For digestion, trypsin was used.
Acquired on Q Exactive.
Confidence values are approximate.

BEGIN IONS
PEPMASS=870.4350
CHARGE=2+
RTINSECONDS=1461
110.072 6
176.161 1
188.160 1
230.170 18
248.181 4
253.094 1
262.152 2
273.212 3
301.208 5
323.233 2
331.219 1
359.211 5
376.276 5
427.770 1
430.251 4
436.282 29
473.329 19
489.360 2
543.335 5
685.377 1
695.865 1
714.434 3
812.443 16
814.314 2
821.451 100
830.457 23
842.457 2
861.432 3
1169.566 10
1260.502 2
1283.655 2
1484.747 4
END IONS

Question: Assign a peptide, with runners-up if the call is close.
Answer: [TMT6plex]-EALGQNEES[Phospho]PK[TMT6plex]
Est. probability: 99%

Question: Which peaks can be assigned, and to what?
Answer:
* 376.276 = y1
* 473.329 = y2
* 359.211 = b1
* 430.251 = b2
* 543.335 = b3
* 842.457 = b6
* 1169.566 = b9-H3PO4
* 331.219 = a1
* 821.451 = parent-H3PO4++
* 861.432 = parent-H2O++
* 230.170 = cleaved tag